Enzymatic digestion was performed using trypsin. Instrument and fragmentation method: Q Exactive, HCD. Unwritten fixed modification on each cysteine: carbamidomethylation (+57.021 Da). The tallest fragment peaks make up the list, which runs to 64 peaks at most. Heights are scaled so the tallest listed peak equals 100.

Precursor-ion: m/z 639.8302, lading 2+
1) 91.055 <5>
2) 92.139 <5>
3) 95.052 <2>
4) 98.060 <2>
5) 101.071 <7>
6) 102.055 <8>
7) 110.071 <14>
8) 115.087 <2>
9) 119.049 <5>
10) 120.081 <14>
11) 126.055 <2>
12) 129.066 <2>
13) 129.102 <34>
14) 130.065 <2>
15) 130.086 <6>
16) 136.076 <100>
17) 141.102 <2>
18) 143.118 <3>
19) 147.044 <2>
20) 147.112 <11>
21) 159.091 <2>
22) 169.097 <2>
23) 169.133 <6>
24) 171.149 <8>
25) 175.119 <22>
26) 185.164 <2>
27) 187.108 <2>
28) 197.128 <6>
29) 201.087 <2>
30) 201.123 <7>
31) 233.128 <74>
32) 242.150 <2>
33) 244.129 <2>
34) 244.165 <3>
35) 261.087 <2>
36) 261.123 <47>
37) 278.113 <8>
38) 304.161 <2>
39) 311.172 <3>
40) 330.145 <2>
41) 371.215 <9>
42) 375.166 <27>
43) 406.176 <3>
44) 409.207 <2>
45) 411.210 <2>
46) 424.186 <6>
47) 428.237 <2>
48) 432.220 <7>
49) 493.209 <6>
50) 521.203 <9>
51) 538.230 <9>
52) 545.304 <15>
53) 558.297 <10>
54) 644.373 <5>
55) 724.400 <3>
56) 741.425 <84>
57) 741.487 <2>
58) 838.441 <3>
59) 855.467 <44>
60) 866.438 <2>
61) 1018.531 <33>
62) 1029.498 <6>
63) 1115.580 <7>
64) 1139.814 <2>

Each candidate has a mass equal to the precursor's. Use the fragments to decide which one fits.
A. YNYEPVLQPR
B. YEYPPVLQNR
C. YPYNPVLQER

C
Counting the matched b and y ions gives 4 for A, 3 for B and 15 for C.

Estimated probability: 0.99
Fragment ions: 101.071 immonium Q, 102.055 immonium E, 136.076 immonium Y, 169.133 int PV-CO, 175.119 y1, 197.128 int PV, 233.128 a2, 242.150 int LQ, 261.123 b2, 278.113 int YN, 304.161 y2, 311.172 int NPV, 371.215 y6++, 375.166 int PYN, 406.176 b3-H2O, 424.186 b3, 428.237 y7++, 432.220 y3, 521.203 b4-NH3, 538.230 b4, 545.304 y4, 558.297 y9++, 644.373 y5, 724.400 y6-NH3, 741.425 y6, 838.441 y7-NH3, 855.467 y7, 1018.531 y8, 1115.580 y9